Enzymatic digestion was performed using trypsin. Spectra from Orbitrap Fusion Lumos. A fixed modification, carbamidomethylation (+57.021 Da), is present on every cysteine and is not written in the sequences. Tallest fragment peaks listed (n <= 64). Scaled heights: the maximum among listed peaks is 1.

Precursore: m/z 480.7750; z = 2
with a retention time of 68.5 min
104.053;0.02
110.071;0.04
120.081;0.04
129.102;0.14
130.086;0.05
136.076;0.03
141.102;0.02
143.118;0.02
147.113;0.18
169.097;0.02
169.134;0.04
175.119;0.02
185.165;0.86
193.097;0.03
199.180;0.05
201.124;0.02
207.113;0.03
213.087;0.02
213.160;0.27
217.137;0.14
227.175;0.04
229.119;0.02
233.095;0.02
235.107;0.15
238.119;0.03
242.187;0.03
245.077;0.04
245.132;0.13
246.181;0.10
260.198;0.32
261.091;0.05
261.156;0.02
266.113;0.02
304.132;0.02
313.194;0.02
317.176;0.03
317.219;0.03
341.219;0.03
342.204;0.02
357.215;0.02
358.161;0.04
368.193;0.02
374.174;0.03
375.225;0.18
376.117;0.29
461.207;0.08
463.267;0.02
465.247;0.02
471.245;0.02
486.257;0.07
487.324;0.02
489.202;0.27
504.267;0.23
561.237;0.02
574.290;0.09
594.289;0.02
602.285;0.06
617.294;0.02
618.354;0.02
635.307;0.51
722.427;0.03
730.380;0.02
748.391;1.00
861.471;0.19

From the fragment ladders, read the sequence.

For the precursor at m/z 480.7750 in charge state 2+, the neutral mass is 959.535 Da.

y ladder from the C-terminus, baseline water + proton = 19.018:
y1 147.113: +128.095 = K
y2 260.198: +113.085 = L/I
y3 375.225: +115.027 = D
y4 504.267: +129.042 = E
y5 635.307: +131.040 = M
y6 748.391: +113.084 = L/I
y7 861.471: +113.080 = L/I
Subtracting the last y ion from MH+: 99.07 = V

For the matched peptide, VIIMEDLK, the calculated mass is 959.536 Da. Telling L from I takes more than these masses.

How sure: firm
Fragment assignments:
y6: 748.39
a2: 185.17
y5: 635.31
y2: 260.20
internal MED: 376.12
internal IMED: 489.20
b2: 213.16
y4: 504.27
y7: 861.47
y1: 147.11
y3: 375.23
y1-H2O: 129.10
internal IM-CO: 217.14
internal IM: 245.13
y4-H2O: 486.26
internal II-CO: 199.18
internal ME: 261.09
y1-NH3: 130.09
internal ED: 245.08
internal EDL: 358.16
internal II: 227.18
internal IME: 374.17
y2-H2O: 242.19
internal DL-CO: 201.12
imm M: 104.05
internal DL: 229.12
y6-H2O: 730.38
y5-H2O: 617.29
y3-H2O: 357.22
internal ME-CO: 233.10
Further peaks fit a co-eluting peptide: M(+15.99)GVQEIAVEGFNK/3 at m/z 479.91, with y2 261.16, b3 304.13, y4 465.25, b5 561.24, y5 594.29